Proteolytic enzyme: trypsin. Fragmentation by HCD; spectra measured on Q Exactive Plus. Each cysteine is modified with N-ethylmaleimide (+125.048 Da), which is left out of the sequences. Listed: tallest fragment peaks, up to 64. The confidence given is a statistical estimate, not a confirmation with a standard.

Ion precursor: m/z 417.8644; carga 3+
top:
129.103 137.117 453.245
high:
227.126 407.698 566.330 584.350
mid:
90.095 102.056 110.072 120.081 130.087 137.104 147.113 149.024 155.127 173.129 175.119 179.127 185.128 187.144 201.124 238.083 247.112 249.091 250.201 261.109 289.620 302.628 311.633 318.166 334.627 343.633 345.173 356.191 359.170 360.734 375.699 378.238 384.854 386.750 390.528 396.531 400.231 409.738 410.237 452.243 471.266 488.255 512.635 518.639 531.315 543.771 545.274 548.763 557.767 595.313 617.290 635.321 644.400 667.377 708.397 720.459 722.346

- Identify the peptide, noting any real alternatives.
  {"M(+15.99)EGNHTLPNGR(+10.01)": "99%"}

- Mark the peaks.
  y4	453.245
y4²⁺	227.126
y5	566.330
immonium H	110.072
y6	667.377
y1	185.128
parent-CH4SO³⁺	396.531
y3	356.191
y9²⁺	488.255
a2	249.091
y10-H2O²⁺	543.771
b6-H2O²⁺	334.627
immonium E	102.056
b6²⁺	343.633

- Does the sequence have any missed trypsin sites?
  No.

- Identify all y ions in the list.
  y1, y3, y4, y5, y6 and y9.